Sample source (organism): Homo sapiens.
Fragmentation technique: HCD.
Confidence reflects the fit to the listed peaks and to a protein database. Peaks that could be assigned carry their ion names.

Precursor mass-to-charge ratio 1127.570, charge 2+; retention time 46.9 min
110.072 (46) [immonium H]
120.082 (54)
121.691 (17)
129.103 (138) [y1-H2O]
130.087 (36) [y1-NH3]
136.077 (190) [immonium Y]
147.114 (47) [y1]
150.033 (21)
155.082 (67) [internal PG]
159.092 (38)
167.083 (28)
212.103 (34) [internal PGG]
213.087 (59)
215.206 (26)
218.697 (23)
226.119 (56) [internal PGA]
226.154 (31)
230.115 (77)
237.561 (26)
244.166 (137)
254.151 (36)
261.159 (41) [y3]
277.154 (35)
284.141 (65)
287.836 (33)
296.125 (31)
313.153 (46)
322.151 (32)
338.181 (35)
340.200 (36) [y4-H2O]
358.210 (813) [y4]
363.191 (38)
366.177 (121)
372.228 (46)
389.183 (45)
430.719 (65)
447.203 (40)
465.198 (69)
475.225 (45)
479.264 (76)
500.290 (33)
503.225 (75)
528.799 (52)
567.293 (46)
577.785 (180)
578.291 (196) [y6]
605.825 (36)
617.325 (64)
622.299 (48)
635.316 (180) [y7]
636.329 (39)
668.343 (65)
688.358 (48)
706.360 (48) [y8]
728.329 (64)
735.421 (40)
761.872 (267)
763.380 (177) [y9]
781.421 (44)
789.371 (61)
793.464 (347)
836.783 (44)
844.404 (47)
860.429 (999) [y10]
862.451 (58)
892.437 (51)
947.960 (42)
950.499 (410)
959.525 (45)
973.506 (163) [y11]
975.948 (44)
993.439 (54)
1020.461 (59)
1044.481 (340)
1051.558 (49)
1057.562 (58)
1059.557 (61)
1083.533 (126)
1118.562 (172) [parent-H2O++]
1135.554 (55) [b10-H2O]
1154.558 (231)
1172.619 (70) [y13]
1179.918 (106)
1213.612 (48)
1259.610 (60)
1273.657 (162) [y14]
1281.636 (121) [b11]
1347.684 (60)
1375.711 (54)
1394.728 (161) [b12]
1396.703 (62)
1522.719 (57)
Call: (+42.01)-QLSHTLC(+57.02)VTAQLPGAGGYPGGK
Confidence: 99%
Could also be: -
Mods: acetylation on the N-terminus and carbamidomethylation on C7 | Monoisotopic mass: 2253.1212 Da | Intensity explained: 44% | Cleavages seen: 11 of 21 | From protein: Meiotic recombination protein DMC1/LIM15 homolog (DMC1, Q14565) | Protein positions: 134-155 | Organism: Homo sapiens | Observed mass: 2253.125 Da | Stretches of unproven order: Q1-V8, A10-Q11, G17-Y18